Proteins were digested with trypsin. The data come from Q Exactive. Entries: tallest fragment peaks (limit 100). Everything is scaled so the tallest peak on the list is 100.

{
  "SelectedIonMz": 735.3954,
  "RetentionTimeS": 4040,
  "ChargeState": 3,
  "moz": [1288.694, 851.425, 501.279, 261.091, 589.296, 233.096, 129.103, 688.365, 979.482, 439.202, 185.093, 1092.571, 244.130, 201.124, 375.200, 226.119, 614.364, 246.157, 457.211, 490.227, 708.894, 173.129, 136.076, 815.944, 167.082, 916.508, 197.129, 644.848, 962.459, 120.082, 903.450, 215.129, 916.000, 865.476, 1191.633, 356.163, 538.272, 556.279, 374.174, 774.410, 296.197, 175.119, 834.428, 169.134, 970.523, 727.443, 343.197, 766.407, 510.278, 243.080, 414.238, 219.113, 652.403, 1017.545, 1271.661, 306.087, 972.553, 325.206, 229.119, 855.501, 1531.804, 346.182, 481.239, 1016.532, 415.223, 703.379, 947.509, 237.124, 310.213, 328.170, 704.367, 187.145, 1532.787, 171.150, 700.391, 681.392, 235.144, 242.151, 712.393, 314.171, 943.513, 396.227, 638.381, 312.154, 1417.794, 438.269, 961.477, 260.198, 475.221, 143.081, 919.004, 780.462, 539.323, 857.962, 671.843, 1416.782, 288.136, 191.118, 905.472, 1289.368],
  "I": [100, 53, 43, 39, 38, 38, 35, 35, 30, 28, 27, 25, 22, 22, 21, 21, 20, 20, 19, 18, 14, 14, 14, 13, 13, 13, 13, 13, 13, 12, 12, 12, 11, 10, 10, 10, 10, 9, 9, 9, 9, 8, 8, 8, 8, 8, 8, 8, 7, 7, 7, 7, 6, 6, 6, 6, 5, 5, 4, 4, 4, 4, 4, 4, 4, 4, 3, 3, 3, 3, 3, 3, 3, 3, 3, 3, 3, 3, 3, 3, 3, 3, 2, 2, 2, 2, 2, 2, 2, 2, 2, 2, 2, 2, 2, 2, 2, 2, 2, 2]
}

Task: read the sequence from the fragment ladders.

Neutral precursor mass: 2203.164 Da, from m/z 735.3954 at charge 3+.

Reading from the C-terminal end, the y series starts at water plus a proton (19.018):
y1 175.119: +156.101 = R
y2 246.157: +71.038 = A
y3 375.200: +129.043 = E
y4 490.227: +115.027 = D
y5 589.296: +99.069 = V
y6 688.365: +99.069 = V
y7 851.425: +163.060 = Y
y8 979.482: +128.057 = Q
y9 1092.571: +113.089 = L/I
y10 1191.633: +99.062 = V
y11 1288.694: +97.061 = P
y12 1416.782: +128.088 = K
y13 1531.804: +115.022 = D
Between the last y ion and the whole peptide (MH+): 672.37 = an unassigned stretch

Series: b; read from: N-terminus; start: a proton (1.007):
b2 261.091: +260.084 = possibly E + M
b3 374.174: +113.083 = L/I
b4 475.221: +101.047 = T

b 475.221 plus y 1531.804 differs from the neutral mass plus two protons by 198.15 = possibly V + V

These singly charged ions give only part of the sequence: [gap 260.084]LT[gap 198.15]DKPVLQYVVDEAR. L = Leu or Ile.

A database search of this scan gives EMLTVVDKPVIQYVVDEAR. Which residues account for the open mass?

260.084 = EM (calculated 260.083)
198.15 = VV (calculated 198.137)
Peptide mass: 2203.156 Da (calculated).

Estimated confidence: 99%
Assignments:
1288.69: y_11
851.43: y_7
261.09: b_2
589.30: y_5
233.10: a_2
688.37: y_6
979.48: y_8
1092.57: y_9
244.13: int DK
201.12: int TV
375.20: y_3
246.16: y_2
457.21: b_4-H2O
490.23: y_4
708.89: y_12++
173.13: int TV-CO
136.08: immonium Y
815.94: y_14++
916.51: y_16++ isotope
197.13: int PV
644.85: y_11++
962.46: y_8-NH3
916.00: y_16++
865.48: y_15++
1191.63: y_10
356.16: b_3-H2O
538.27: y_9-NH3++
556.28: b_5-H2O
374.17: b_3
175.12: y_1
169.13: int PV-CO
343.20: int VDK
766.41: y_13++
243.08: b_2-H2O
1271.66: y_11-NH3
972.55: y_17++
1531.80: y_13
346.18: a_3
481.24: y_8-H2O++
310.21: int PVI
700.39: y_12-NH3++
242.15: int IQ
314.17: int VVD
1417.79: y_12 isotope
438.27: int PVIQ
961.48: y_8-H2O
475.22: b_4
857.96: b_15++
1416.78: y_12